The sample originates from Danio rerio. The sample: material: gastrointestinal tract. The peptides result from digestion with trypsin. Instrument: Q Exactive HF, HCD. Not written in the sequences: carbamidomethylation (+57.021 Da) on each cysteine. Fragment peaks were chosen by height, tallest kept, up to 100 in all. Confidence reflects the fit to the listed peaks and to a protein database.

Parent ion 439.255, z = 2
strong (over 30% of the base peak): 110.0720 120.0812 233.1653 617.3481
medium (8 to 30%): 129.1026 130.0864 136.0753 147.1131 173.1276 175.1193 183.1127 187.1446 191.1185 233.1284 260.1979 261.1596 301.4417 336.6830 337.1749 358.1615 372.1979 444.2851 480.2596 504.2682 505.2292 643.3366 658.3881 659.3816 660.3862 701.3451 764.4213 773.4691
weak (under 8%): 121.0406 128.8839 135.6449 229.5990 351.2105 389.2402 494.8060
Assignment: LFIDELK
Confidence in the match: secure, 99%
Other possibilities: none
Modified residues: none
Monoisotopic mass: 876.4957 Da
Matched intensity: 50%
Bond coverage: 6 of 6
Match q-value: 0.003
From protein: Collagen alpha-1(VI) chain (col6a1, A0AB32U3A8)
Position in protein: 65-71
Residues whose order the peaks leave open: none
Interpreted peaks: 147.1131 y1+, 260.1979 y2+, 389.2402 y3+, 504.2682 y4+, 617.3481 y5+, 764.4213 y6+, 261.1596 b2+, 129.1026 y1-H2O+, 130.0864 y1-NH3+, 233.1653 a2+, 358.1615 int. IDE, 505.2292 int. FIDE, 120.0812 immonium F